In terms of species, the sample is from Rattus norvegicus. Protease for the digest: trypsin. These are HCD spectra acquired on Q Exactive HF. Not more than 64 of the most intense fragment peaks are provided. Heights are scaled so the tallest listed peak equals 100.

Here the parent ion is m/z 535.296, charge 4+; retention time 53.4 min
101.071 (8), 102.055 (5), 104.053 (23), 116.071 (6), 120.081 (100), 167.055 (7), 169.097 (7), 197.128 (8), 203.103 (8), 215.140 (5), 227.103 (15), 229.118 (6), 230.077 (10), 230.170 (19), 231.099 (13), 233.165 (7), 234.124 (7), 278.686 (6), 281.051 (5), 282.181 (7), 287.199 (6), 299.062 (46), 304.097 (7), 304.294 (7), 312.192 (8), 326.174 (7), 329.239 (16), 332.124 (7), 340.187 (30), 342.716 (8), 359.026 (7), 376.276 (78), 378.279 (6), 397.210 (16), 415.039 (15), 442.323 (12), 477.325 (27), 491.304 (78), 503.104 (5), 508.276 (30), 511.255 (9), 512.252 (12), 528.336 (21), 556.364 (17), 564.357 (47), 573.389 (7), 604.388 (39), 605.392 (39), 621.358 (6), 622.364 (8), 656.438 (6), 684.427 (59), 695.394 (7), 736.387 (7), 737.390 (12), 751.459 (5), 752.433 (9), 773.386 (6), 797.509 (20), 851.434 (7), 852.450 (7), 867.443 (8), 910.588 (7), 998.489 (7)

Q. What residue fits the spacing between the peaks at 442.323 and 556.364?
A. It works out to 114.041, which fits asparagine (N) (residue mass 114.043).

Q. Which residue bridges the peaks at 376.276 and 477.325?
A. Between the peaks lies a gap of 101.049, matching threonine (T), for which the residue mass is 101.048.

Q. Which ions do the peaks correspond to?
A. immonium Q = 101.071, immonium E = 102.055, immonium M = 104.053, cleaved tag = 230.170, internal MDG = 304.097, b1 = 329.239, y1 = 376.276, b2 = 442.323, y2 = 477.325, b3 = 556.364, y3 = 564.357, b4 = 684.427, y4 = 695.394, b5 = 797.509, y6 = 867.443, b6 = 910.588, y7 = 998.489

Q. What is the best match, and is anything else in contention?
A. {"[TMT6plex]-VINQILTEMDGMSTK[TMT6plex]": "99%"}

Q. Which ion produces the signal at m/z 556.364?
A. m/z 556.364 is due to b3, that is, the first 3 residues (VIN), charge 1+.

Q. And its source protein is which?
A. Transitional endoplasmic reticulum ATPase (Vcp, P46462), residues 600 to 614.

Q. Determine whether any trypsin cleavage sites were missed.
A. No missed sites.

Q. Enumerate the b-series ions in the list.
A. b1, b2, b3, b4, b5 and b6.